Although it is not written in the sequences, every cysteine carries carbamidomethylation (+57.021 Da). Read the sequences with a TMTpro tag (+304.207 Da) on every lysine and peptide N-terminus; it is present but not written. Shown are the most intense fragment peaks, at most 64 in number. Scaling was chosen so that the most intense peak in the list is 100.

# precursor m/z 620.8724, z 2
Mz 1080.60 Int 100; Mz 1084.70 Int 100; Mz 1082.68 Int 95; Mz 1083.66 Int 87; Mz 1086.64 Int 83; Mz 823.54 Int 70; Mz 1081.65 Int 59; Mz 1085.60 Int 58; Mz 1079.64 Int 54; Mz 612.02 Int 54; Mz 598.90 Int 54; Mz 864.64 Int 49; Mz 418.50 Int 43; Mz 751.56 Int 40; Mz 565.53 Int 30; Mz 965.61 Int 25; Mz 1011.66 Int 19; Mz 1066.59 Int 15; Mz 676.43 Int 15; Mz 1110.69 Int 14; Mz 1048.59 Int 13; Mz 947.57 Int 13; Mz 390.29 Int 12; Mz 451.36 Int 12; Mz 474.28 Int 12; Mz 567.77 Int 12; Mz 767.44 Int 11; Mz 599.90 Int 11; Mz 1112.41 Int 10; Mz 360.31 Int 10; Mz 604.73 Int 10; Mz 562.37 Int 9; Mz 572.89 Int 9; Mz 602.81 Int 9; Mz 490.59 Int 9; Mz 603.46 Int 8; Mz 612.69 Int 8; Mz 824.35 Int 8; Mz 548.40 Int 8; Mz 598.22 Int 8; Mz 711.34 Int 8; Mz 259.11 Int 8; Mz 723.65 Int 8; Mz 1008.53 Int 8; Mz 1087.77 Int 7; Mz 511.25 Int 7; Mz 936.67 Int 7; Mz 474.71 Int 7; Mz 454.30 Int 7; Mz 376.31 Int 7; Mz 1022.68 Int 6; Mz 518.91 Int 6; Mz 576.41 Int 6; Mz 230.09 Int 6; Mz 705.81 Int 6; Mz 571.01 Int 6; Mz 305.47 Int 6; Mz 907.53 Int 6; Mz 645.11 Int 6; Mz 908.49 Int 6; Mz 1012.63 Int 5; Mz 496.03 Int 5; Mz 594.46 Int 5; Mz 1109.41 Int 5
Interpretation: IFWLTTR (prob. 0.99)
Chemical formula: C54[13C]7H94N12[15N]2O13; Precursor error: +0.2 ppm; Matched intensity: 28%; Backbone bonds with an ion: 6 of 6; Neutral mass: 1239.730 Da
Explained peaks: 360.31 is y3-NH3 | 390.29 is a1 | 418.50 is b1 | 548.40 is b2-NH3 | 565.53 is b2 | 612.02 is parent-H2O 2+ | 676.43 is y5 | 723.65 is a3 | 751.56 is b3 | 823.54 is y6 | 824.35 is y6 isotope | 864.64 is b4 | 947.57 is b5-H2O | 965.61 is b5 | 1066.59 is b6

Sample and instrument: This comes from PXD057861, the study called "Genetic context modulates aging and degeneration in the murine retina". The biological material was derived from Mus musculus. Sample details: material: retina; mixed conditions: nine mouse strains at 4, 12 and 18 months, both sexes, plus pooled carrier channel. The digesting enzyme was trypsin. The fragmentation method was CID, and the measurements were made on Orbitrap Eclipse. Fragments were measured at unit resolution, so match them within 0.5 m/z.